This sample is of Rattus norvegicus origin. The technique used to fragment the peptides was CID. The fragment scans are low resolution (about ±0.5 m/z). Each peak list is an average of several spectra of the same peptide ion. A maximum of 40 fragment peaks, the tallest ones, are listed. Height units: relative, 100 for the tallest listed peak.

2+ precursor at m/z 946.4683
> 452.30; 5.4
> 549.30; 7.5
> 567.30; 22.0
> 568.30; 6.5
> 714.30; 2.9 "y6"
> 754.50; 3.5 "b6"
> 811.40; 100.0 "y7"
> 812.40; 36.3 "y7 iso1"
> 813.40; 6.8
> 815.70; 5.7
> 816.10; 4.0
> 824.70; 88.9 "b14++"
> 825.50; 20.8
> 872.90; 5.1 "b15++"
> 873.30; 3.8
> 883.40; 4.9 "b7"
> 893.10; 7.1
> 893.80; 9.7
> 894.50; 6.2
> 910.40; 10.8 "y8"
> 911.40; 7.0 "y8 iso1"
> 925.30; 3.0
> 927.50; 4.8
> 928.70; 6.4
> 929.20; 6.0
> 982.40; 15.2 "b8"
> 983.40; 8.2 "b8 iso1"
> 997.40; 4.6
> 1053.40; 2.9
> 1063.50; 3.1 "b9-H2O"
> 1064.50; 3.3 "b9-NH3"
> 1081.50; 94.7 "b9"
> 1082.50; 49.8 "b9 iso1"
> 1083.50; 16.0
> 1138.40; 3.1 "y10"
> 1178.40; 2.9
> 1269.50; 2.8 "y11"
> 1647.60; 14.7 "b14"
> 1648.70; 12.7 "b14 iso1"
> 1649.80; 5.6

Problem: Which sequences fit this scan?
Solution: HLQMLMEVVPPEKDPE, very high